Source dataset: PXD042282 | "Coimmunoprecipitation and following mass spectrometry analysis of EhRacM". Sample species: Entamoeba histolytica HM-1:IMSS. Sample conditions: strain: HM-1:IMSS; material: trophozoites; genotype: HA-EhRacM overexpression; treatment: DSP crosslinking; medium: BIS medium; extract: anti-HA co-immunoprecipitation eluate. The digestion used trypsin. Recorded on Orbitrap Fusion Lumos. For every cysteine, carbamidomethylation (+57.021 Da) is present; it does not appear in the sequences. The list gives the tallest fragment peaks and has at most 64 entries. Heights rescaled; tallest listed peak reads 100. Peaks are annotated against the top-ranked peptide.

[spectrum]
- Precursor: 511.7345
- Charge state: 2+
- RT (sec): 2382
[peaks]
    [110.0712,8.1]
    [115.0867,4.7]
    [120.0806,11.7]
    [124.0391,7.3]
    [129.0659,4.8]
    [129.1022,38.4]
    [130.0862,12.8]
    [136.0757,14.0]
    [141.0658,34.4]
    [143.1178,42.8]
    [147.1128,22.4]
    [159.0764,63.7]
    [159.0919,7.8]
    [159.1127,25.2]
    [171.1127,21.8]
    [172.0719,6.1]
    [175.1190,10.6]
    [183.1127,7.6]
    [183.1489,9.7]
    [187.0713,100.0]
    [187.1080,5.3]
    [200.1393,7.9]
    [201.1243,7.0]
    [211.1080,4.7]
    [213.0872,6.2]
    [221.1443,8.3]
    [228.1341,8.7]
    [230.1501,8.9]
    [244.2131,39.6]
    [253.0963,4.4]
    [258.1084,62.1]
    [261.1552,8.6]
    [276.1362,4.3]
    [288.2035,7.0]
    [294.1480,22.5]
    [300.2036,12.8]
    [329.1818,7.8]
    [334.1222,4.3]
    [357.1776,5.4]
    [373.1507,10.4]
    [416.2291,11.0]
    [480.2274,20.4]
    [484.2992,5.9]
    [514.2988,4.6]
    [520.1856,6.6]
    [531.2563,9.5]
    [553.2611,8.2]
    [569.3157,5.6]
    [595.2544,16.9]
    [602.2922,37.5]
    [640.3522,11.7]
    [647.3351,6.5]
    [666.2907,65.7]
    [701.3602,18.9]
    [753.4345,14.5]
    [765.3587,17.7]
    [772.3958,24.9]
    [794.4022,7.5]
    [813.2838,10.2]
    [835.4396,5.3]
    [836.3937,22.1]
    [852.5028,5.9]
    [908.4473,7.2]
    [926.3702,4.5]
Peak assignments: 147.1128 is y1 +K | 294.1480 is y2 +M[Oxidation] | 480.2274 is y3 +W | 595.2544 is y4 +D | 666.2907 is y5 +A | 765.3587 is y6 +V | 836.3937 is y7 +A | 187.0713 is b2 +GE | 258.1084 is b3 +A | 357.1776 is b4 +V | 129.1022 is y1-H2O | 130.0862 is y1-NH3 | 230.1501 is y2-CH4SO | 276.1362 is y2-H2O | 416.2291 is y3-CH4SO | 531.2563 is y4-CH4SO | 602.2922 is y5-CH4SO | 701.3602 is y6-CH4SO | 772.3958 is y7-CH4SO | 159.0764 is a2 | 329.1818 is a4 | 143.1178 is int(AV-CO) | 171.1127 is int(AV) | 334.1222 is int(WM[Oxidation]) | 373.1507 is int(ADW) | 520.1856 is int(ADWM[Oxidation]) | 159.0919 is imm. W
Suggested sequence: GEAVADWM[Oxidation]K
Certainty: almost certain, 99%
Modified residues: oxidation on M8 | Formula: C44H67N11O15S | Calculated mass: 1021.4539 Da | Precursor mass error: +0.6 ppm | Matched intensity: 65% | Cleavages seen: 7 of 8 | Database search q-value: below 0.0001 | Source protein: Protein transport protein SEC23 (EHI_175480, A0A8U0WPJ2) | Organism: Entamoeba histolytica | Precursor neutral mass: 1021.454 Da